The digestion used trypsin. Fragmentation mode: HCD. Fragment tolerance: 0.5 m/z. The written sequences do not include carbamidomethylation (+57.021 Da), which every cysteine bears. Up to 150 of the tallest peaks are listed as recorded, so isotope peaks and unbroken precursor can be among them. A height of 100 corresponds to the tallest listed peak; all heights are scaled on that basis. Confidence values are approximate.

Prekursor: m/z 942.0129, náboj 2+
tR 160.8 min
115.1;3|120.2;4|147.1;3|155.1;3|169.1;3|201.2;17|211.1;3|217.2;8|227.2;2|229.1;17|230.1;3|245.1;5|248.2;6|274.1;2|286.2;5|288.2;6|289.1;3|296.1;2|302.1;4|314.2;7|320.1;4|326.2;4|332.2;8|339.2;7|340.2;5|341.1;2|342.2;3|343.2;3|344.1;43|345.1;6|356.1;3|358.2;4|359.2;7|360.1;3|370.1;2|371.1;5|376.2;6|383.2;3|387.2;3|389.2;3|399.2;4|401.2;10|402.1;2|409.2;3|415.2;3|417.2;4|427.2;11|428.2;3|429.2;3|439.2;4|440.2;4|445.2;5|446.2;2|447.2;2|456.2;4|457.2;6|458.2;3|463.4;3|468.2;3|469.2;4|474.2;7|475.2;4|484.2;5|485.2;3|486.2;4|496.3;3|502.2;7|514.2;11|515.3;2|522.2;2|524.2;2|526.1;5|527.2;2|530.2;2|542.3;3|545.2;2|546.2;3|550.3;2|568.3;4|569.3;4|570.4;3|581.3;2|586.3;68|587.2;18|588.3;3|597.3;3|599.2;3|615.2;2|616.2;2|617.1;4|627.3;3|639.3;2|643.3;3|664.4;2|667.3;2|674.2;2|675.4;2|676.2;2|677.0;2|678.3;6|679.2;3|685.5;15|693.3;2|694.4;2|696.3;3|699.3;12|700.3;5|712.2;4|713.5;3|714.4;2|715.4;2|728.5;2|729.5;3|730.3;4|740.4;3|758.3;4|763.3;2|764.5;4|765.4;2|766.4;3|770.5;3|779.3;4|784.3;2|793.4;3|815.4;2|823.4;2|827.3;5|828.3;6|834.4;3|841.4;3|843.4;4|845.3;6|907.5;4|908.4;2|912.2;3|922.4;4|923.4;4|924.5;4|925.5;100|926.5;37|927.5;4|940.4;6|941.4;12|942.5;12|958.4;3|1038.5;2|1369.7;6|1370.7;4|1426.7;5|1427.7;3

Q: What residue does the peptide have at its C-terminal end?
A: K, lysine.

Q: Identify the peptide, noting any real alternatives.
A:
* DLDLGPFSLPELPLQTK (prob. 99%)

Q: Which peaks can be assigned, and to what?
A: 147.1 -> y1, 201.2 -> a2, 211.1 -> b2-H2O, 229.1 -> b2, 248.2 -> y2, 326.2 -> b3-H2O, 344.1 -> b3, 358.2 -> y3-H2O, 359.2 -> y3-NH3, 376.2 -> y3, 439.2 -> b4-H2O, 457.2 -> b4, 486.2 -> a5, 496.3 -> b5-H2O, 514.2 -> b5, 515.3 -> b5 M+1, 568.3 -> y5-H2O, 586.3 -> y5, 587.2 -> y5 M+1, 685.5 -> y12++, 699.3 -> y6, 700.3 -> y6 M+1, 730.3 -> a7, 740.4 -> b7-H2O, 758.3 -> b7, 827.3 -> b8-H2O, 845.3 -> b8, 907.5 -> y8-H2O, 925.5 -> y8, 926.5 -> y8 M+1, 958.4 -> b9, 1369.7 -> y12, 1370.7 -> y12 M+1, 1426.7 -> y13, 1427.7 -> y13 M+1

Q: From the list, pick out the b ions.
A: b2, b3, b4, b5, b7, b8 and b9.